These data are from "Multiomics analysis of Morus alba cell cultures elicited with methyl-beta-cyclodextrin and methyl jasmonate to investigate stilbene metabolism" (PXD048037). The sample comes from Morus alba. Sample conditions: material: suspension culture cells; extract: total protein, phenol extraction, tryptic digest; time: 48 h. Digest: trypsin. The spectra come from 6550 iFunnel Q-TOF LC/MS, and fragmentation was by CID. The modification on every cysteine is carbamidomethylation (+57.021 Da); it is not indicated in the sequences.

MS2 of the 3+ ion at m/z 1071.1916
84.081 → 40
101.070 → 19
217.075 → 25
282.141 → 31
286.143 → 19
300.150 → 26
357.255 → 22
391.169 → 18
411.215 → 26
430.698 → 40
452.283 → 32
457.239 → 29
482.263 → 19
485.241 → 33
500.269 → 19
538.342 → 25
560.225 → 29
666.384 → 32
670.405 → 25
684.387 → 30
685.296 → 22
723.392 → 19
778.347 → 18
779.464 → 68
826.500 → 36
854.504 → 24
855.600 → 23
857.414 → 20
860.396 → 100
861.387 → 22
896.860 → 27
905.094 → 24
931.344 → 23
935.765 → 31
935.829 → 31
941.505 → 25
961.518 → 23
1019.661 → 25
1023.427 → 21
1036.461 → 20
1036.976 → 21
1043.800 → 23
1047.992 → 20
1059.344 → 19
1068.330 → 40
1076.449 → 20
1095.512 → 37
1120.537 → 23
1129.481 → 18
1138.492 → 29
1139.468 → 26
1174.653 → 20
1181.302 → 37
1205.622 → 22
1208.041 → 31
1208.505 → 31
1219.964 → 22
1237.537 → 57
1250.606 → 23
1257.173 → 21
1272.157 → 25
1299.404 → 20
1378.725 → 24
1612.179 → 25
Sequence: EVASILAIGTANPSNFFNQVDYPDYYFR
Probability correct: 90%
Other contenders: none
Mods: none; Formula: C149H211N35O45; Monoisotopic mass: 3210.5298 Da; Precursor mass error: +7.2 ppm; Cleavages seen: 9 of 27; Precursor neutral mass: 3210.553 Da; Termini: one end was not made by the enzyme
Peak annotations:
860.396,y6
779.464,b8-H2O
1237.537,y9
430.698,y6^2
826.500,a9
666.384,b7-H2O
282.141,b3-H2O
1208.041,y20^2
684.387,b7
1138.492,y8
300.150,b3
854.504,b9
1036.461,y16^2
482.263,b5-H2O
101.070,Q immonium
500.269,b5